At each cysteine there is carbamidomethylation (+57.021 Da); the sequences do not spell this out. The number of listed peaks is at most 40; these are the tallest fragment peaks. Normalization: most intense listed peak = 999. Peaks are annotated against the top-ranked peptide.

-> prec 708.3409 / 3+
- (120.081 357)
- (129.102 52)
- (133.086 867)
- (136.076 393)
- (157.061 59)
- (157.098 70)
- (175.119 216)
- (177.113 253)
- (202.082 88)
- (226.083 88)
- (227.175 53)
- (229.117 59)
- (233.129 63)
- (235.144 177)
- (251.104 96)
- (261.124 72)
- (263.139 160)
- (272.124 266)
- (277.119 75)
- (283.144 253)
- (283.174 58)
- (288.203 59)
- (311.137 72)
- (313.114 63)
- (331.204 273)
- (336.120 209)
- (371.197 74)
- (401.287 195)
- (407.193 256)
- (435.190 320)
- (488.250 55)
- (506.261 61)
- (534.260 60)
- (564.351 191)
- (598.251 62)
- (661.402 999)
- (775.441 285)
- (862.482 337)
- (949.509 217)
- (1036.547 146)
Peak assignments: imm F 120.081; a2 129.102; imm Y 136.076; b2 157.098; y1 175.119; int NS 202.082; int LI 227.175; int PY-CO 233.129; int YV-CO 235.144; int PY 261.124; int YV 263.139; b3 272.124; int FE 277.119; int YF-CO 283.144; y2 288.203; int YF 311.137; y5^2 331.204; int GDY 336.120; y3 401.287; a4 407.193; b4 435.190; int NPYL 488.250; a5 506.261; b5 534.260; y4 564.351; y5 661.402; y6 775.441; y7 862.482; y8 949.509; y9 1036.547
Ranking:
1. VGDYVYFENSSSNPYLIR [near certain]
Monoisotopic mass: 2122.0007 Da
Precursor mass error: +0.1 ppm
Share of listed intensity explained: 78%
Neutral mass: 2122.001 Da
Order not fixed by the main ion series: V1-G2, Y6-N9

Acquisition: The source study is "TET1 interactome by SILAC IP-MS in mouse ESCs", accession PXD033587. The sample was taken from Mus musculus. Sample details: material: embryonic stem cells; silac mix: Tet1 FLAG IP (light) vs empty vector IP (heavy). Digestion: trypsin. Acquisition: HCD on LTQ Orbitrap Velos.